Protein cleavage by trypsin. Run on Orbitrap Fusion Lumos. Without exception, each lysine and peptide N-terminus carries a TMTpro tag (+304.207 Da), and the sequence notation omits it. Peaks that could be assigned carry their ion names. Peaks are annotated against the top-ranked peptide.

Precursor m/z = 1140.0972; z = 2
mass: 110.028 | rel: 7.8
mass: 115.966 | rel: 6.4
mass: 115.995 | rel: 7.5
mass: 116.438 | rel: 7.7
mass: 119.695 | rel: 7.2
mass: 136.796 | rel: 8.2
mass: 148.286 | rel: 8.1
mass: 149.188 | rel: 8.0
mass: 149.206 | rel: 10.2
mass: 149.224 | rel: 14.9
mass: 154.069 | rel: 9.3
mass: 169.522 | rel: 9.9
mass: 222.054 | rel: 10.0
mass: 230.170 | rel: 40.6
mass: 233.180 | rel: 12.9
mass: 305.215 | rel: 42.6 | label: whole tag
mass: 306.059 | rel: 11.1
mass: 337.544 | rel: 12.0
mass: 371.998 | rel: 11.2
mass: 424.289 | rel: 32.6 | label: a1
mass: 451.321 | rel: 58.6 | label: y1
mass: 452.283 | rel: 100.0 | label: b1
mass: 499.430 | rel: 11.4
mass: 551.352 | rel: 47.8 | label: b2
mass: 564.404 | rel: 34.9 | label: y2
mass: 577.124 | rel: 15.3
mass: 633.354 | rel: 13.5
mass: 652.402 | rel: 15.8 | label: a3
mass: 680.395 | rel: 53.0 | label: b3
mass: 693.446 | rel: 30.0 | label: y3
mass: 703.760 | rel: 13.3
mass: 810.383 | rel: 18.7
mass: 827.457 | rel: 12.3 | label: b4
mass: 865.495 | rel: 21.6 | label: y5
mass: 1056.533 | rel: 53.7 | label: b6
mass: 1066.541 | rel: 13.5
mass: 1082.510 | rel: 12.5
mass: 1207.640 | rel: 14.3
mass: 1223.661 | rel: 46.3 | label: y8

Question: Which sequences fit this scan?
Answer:
1) FVEFNDPNFGDELK [very high]

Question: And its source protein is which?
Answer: Transformation/transcription domain-associated protein (Trrap, Q80YV3), residues 456 to 469.

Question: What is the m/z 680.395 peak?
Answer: The identity of the m/z 680.395 peak is b3: the first 3 residues (FVE), charge 1+.

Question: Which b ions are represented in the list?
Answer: b1, b2, b3, b4 and b6.

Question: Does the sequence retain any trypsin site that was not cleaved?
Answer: There are none.